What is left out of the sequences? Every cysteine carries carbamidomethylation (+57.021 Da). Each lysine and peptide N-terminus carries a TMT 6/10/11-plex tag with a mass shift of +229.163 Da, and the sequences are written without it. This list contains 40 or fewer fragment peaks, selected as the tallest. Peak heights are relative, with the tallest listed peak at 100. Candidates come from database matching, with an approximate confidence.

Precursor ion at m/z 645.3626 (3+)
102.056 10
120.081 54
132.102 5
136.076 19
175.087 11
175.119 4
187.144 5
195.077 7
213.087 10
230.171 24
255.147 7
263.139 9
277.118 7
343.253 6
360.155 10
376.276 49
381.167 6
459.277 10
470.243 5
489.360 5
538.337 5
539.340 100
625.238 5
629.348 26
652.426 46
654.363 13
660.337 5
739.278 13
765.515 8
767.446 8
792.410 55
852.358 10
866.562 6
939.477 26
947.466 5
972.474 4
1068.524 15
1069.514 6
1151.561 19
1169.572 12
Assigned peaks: 376.276 is y1 +K, 539.340 is y2 +Y, 652.426 is y3 +L, 765.515 is y4 +L, 866.562 is y5 +T, 629.348 is b4, 792.410 is b5 +Y, 939.477 is b6 +F, 1068.524 is b7 +E, 1169.572 is b8 +T, 1151.561 is b8-H2O, 277.118 is FE internal, 102.056 is immonium E, 120.081 is immonium F, 136.076 is immonium Y, 230.171 is tag ion
Ranking:
  VQGDYFETLLYK [firm, 99%]
PTMs: only the fixed ones; Chemical formula: C86[13C]8H142N16[15N]2O25; Theoretical neutral mass: 1933.0603 Da; Precursor mass error: +2.9 ppm; Cleavages seen: 8 of 11; From protein: Fam91a1 protein (Fam91a1, B2RYP3); Species: Rattus norvegicus; Measured neutral mass: 1933.066 Da

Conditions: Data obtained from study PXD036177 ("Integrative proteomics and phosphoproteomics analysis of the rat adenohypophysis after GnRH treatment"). Sample organism: Rattus norvegicus. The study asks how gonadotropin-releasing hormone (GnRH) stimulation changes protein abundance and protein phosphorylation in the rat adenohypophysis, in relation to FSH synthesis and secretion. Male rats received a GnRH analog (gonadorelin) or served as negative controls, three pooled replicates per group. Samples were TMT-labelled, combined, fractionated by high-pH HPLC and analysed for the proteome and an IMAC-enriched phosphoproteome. Recorded for this sample: material: adenohypophysis; multiplexed conditions: negative control and GnRH (gonadorelin) treated. Protease: trypsin. Spectra were acquired by HCD fragmentation; the instrument was Q Exactive HF.